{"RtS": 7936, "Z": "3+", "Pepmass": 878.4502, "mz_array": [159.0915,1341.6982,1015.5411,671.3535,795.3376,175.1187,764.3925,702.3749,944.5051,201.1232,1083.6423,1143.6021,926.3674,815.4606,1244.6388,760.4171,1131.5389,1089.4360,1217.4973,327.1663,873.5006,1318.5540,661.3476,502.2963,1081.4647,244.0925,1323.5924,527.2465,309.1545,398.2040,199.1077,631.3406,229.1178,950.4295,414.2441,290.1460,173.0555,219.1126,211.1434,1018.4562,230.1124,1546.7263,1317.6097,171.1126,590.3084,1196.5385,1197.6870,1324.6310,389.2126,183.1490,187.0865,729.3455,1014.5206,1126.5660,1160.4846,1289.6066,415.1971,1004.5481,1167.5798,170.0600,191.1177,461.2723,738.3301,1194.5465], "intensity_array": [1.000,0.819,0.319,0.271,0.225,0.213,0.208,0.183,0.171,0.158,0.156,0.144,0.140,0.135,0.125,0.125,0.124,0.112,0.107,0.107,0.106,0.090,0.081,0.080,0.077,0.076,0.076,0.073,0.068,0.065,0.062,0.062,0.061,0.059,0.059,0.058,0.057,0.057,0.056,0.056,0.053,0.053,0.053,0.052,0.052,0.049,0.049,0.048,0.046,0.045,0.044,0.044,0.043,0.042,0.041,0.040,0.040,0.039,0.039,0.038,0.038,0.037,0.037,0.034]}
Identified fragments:
191.1177,a2
219.1126,b2
461.2723,y5
590.3084,y6
661.3476,y7
760.4171,y8
873.5006,y9
950.4295,b8
1081.4647,b9
1083.6423,y11
1194.5465,b10
1197.6870,y12
1323.5924,b11
Peptide call: AFVEKDMEMLEINPLIVAEGGSLK
How sure: very likely
Other candidates: none in contention
PTMs: none | Elemental formula: C117H193N27O37S2 | Calculated mass: 2632.3492 Da | Precursor mass error: -7.8 ppm | Bond coverage: 12 of 23 | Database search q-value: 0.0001 | Source protein: Succinate--CoA ligase [ADP-forming] subunit beta (sucC, Q5LXC4) | Residues: 197-220 | Species: Ruegeria pomeroyi | Measured neutral mass: 2632.329 Da
Probable co-eluting peptide: DGAFDDLRQLWTGAYMGNNGYDR (3+), giving b2 173.0555, y1 175.1187, b3 244.0925, y2 290.1460, y7 795.3376, b9 1018.4562, y9 1089.4360, b10 1131.5389, y11 1217.4973, b11 1317.6097, b14 1546.7263

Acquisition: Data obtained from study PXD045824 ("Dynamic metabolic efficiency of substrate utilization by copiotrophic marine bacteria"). Species listed for the study: Alteromonas macleodii and Ruegeria pomeroyi DSS-3. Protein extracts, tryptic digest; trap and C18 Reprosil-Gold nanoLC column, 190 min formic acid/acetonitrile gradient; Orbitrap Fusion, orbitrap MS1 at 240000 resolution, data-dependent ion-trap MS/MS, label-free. Sample conditions: strain: DSS-3; material: cells; medium: acetate. Enzyme used for proteolysis: trypsin. The spectra were recorded on Orbitrap Fusion.